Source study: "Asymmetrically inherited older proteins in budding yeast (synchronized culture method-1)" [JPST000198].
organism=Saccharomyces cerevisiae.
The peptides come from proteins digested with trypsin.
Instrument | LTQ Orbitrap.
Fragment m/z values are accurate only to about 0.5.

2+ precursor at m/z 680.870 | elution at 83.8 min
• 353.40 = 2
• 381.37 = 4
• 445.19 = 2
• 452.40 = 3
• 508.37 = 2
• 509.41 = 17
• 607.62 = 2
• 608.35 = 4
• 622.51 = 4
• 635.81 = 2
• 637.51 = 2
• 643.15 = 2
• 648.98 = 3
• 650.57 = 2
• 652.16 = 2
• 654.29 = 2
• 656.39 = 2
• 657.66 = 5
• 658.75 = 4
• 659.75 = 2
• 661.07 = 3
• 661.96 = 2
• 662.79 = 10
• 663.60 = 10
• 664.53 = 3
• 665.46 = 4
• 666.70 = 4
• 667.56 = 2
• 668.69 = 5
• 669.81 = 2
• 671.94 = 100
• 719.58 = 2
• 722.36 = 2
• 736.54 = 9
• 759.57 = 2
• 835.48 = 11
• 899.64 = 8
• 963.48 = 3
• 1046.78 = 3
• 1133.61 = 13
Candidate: QVSFYNIGASLR(+6.02)
Confidence in the match: very strong
Modified residues: a heavy SILAC label on R12; Formula: C55[13C]6H95N17O18; Monoisotopic mass: 1359.7242 Da; Intensity explained: 69%; Backbone bonds with an ion: 8 of 11; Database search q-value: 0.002; Protein: CDC48-associated ubiquitin-like/zinc finger protein 1 (CUZ1, P53899); Neutral mass: 1359.725 Da
Peak identities:
| m/z | ion |
|---|---|
| 381.37 | y3 |
| 445.19 | b4-NH3 |
| 452.40 | y4 |
| 509.41 | y5 |
| 608.35 | b5-NH3 |
| 622.51 | y6 |
| 671.94 | prec-H2O^2+ |
| 722.36 | b6-NH3 |
| 736.54 | y7 |
| 835.48 | b7-NH3 |
| 899.64 | y8 |
| 963.48 | b9-NH3 |
| 1046.78 | y9 |
| 1133.61 | y10 |